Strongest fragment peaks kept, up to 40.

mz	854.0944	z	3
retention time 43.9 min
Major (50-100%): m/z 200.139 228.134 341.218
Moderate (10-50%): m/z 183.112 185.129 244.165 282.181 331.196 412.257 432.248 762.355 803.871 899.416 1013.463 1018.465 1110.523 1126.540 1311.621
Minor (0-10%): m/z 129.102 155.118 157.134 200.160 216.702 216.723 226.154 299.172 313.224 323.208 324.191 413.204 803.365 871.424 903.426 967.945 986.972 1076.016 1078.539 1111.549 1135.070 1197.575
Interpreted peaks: 244.165 y(2)+; 331.196 y(3)+; 432.248 y(4)+; 762.355 y(8)+; 899.416 y(9)+; 1013.463 y(10)+; 1126.540 y(11)+; 1197.575 y(12)+; 1311.621 y(13)+; 803.365 y(15)++; 903.426 y(17)++; 967.945 y(18)++; 1018.465 y(19)++; 1110.523 y(21)++; 228.134 b(2)+; 341.218 b(3)+; 412.257 b(4)+; 129.102 y(1)-H2O+; 226.154 y(2)-H2O+; 871.424 y(17)-CH4SO++; 323.208 b(3)-H2O+; 324.191 b(3)-NH3+; 200.139 a(2)+; 313.224 a(3)+; 157.134 int. LA-CO; 185.129 int. LA; 299.172 int. NAI; 803.871 y(15)++ isotope
Best match: NLLALTESLFM[Oxidation]NAINHGGSETSPK (confident)
PTMs: oxidation on M11
Elemental formula: C110H178N30O38S
Calculated monoisotopic mass: 2559.2639 Da
Intensity explained: 85%
Bonds covered: 16 of 23
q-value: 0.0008
Precursor neutral mass: 2559.261 Da

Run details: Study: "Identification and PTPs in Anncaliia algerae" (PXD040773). The specimen is from Anncaliia algerae. Peptides were produced with trypsin as the protease. How were the spectra acquired? On Q Exactive HF, using HCD.